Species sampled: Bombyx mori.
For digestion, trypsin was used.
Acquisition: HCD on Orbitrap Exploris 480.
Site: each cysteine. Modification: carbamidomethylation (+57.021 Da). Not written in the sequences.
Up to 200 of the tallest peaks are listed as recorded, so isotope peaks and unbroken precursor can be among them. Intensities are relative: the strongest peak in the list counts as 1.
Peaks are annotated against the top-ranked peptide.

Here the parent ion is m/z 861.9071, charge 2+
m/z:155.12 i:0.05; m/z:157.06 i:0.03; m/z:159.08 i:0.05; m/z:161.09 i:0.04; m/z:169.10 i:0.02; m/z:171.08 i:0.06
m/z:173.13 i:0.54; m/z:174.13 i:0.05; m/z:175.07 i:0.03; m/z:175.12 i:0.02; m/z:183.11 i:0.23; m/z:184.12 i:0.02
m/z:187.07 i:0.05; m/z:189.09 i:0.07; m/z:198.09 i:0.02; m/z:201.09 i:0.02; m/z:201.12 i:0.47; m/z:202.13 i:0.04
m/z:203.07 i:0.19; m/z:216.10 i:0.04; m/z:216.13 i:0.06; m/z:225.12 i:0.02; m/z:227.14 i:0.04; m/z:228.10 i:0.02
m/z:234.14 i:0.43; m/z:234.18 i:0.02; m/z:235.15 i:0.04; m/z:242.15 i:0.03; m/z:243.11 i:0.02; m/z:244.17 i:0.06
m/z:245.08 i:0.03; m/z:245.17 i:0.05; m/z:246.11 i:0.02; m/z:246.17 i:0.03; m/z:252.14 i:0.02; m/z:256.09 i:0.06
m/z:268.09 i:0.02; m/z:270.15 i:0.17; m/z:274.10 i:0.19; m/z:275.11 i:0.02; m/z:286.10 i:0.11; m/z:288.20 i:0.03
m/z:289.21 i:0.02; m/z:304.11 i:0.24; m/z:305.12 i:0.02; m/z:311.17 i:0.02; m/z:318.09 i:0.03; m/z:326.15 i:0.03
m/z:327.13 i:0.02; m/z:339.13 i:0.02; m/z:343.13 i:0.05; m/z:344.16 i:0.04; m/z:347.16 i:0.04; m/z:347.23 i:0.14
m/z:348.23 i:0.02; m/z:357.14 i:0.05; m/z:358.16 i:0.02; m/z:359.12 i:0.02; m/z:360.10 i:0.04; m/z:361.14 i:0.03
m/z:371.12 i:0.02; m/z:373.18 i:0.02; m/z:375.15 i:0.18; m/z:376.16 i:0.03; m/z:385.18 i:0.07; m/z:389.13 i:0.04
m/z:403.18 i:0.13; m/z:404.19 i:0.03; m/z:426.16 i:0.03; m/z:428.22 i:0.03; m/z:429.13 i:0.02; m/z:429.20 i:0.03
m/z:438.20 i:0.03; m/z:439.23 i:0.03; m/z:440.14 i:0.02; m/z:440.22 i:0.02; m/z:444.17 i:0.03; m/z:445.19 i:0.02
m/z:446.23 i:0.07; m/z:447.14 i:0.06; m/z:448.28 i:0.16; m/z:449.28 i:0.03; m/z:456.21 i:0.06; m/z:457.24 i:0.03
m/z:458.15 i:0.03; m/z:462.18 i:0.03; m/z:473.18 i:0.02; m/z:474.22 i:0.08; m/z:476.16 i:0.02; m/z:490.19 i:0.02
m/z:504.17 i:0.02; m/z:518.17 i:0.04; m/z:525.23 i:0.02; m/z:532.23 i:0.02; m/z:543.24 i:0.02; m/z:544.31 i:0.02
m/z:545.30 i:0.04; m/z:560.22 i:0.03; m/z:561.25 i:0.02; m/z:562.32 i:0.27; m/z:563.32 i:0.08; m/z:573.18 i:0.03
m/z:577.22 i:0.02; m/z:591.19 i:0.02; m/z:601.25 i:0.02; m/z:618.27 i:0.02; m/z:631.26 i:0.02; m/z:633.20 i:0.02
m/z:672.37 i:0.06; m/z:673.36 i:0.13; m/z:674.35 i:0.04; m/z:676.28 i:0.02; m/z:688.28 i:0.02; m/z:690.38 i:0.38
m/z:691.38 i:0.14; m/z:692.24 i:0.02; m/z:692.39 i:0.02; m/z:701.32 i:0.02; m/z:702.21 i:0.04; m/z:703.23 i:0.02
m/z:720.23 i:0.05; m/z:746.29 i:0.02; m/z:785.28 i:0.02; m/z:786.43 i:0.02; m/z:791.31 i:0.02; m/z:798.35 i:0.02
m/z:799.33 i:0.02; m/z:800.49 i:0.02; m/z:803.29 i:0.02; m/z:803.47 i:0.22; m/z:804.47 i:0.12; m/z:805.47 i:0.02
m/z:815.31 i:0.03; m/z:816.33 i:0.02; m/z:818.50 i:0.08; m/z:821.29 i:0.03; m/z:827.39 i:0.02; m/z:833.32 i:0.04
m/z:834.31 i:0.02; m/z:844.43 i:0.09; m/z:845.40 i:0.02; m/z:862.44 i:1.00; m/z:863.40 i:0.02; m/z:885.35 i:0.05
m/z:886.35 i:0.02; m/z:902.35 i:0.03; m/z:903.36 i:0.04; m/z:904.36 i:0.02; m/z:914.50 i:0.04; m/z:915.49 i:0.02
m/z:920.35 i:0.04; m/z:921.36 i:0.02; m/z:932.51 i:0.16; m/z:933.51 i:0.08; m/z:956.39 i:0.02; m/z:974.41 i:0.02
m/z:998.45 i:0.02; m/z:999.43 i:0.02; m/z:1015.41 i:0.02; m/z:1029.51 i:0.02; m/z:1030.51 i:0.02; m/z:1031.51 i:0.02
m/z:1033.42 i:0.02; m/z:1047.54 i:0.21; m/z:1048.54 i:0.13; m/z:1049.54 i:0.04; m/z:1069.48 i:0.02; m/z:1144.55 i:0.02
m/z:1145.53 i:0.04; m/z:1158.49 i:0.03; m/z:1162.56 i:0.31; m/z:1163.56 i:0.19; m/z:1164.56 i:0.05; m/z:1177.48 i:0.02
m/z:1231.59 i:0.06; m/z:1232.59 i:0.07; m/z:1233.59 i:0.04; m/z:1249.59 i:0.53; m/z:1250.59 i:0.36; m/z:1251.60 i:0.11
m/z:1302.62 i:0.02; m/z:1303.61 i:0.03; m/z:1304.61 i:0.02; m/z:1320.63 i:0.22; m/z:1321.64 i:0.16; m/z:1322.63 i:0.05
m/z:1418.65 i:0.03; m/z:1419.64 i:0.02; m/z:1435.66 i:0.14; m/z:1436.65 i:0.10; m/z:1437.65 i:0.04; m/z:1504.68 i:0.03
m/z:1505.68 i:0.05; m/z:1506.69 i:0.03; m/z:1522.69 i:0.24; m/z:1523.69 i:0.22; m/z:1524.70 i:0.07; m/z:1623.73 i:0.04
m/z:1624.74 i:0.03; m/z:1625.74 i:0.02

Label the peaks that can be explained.
234.14	y2
347.23	y3
448.28	y4
562.32	y5
690.38	y6
803.47	y7
932.51	y8
1047.54	y9
1162.56	y10
1249.59	y11
1320.63	y12
1435.66	y13
1522.69	y14
1623.73	y15
201.12	b2
403.18	b4
474.22	b5
676.28	b7
791.31	b8
920.35	b9
1033.42	b10
216.13	y2-H2O
544.31	y5-H2O
545.30	y5-NH3
672.37	y6-H2O
673.36	y6-NH3
786.43	y7-NH3
914.50	y8-H2O
1030.51	y9-NH3
1144.55	y10-H2O
1145.53	y10-NH3
1231.59	y11-H2O
1302.62	y12-H2O
1303.61	y12-NH3
1504.68	y14-H2O
183.11	b2-H2O
270.15	b3-H2O
385.18	b4-H2O
456.21	b5-H2O
543.24	b6-H2O
902.35	b9-H2O
1015.41	b10-H2O
173.13	a2
446.23	a5
159.08	AS internal
161.09	TS-CO internal
171.08	TS-H2O internal
175.07	SD-CO internal
187.07	DA internal
189.09	TS internal
198.09	NT-H2O internal
203.07	SD internal
216.10	NT internal
242.15	IQ internal
243.11	QN internal
245.08	DE internal
256.09	SDA-H2O internal
274.10	SDA internal
286.10	TSD-H2O internal
304.11	TSD internal
318.09	SDD internal
358.16	DEI internal
360.10	DDE internal
361.14	SDAS internal
375.15	TSDA internal
389.13	DASD internal
447.14	SDDE internal
457.24	IQNT internal
174.13	a2 iso1
184.12	b2-H2O iso1
202.13	b2 iso1
235.15	y2 iso1
275.11	SDA internal iso1
305.12	TSD internal iso1
348.23	y3 iso1
376.16	TSDA internal iso1
404.19	b4 iso1
449.28	y4 iso1
563.32	y5 iso1
691.38	y6 iso1
692.39	y6 iso2
804.47	y7 iso1
805.47	y7 iso2
921.36	b9 iso1
933.51	y8 iso1
1048.54	y9 iso1
1049.54	y9 iso2
1163.56	y10 iso1
1164.56	y10 iso2
1232.59	y11-H2O iso1
1233.59	y11-H2O iso2
1250.59	y11 iso1
1251.60	y11 iso2
1304.61	y12-NH3 iso1
1321.64	y12 iso1
1436.65	y13 iso1
1437.65	y13 iso2
1523.69	y14 iso1
1524.70	y14 iso2

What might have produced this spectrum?
VTSDASDDEIQNTISK, 99%

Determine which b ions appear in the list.
b2, b4, b5, b7, b8, b9 and b10.

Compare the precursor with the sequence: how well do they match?
Error +2.4 ppm vs. calculated m/z 861.9051.

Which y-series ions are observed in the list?
y2, y3, y4, y5, y6, y7, y8, y9, y10, y11, y12, y13, y14 and y15.